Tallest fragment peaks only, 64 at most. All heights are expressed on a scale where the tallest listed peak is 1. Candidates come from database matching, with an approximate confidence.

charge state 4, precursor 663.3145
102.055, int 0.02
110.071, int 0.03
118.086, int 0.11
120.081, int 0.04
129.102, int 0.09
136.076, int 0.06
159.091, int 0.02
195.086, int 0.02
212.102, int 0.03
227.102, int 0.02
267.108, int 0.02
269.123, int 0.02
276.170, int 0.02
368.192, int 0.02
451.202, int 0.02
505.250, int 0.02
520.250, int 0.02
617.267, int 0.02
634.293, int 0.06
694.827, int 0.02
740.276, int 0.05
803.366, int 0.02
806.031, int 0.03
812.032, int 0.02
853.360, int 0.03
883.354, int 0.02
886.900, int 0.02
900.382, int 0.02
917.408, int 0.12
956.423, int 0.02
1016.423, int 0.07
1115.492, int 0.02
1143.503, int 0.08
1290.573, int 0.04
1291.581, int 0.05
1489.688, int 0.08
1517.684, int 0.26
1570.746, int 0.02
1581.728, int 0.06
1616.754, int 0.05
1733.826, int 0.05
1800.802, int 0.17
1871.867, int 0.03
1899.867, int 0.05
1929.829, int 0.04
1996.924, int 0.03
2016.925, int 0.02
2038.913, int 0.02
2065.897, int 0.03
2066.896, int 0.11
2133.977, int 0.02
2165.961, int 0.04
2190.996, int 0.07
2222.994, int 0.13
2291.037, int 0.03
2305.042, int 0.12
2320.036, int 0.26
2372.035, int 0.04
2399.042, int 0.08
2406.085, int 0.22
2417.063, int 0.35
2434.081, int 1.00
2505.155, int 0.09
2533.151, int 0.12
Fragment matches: 102.055 = imm E, 110.071 = imm H, 118.086 = y1, 120.081 = imm F, 136.076 = imm Y, 195.086 = int. HG, 212.102 = b2, 227.102 = int. EP, 267.108 = int. HE, 269.123 = b3, 276.170 = int. FK, 368.192 = b4, 505.250 = b5, 520.250 = int. PGVHE, 617.267 = b6-NH3, 634.293 = b6, 812.032 = b22 3+, 900.382 = b9-NH3, 917.408 = b9, 956.423 = y9, 1143.503 = b11, 1290.573 = b12, 1291.581 = b12 13C, 1581.728 = b14, 1733.826 = y15, 1996.924 = b18, 2016.925 = y18, 2133.977 = b19, 2190.996 = b20, 2305.042 = b21, 2406.085 = a22, 2417.063 = b22-NH3, 2434.081 = b22, 2505.155 = a23, 2533.151 = b23
Match: NPGVHEPGEPEFKYIGNMHGNEVV
P(correct): 99%
Alternatives: none
Modified residues: none
Elemental formula: C117H172N32O37S
Precursor mass error: +0.3 ppm
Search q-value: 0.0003
From protein: Carboxypeptidase D (CPD, E1BLR9)
Position in protein: 545-568
Order not fixed by the main ion series: N1-P2, P7-E9, P10-E11, K13-Y14, G16-M18

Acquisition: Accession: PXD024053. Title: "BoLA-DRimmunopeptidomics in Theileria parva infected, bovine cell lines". The analysed material came from Bos taurus. Cell lysis, BoLA-I depletion then BoLA-DR immunoaffinity capture (ILA-21), acid elution, RP-HPLC fractionation with odd/even pooling; nanoLC-MS/MS on PepMap C18, HCD top20 on Orbitrap Fusion Lumos or Q Exactive HF-X. The peptides were not produced by a protease digestion step.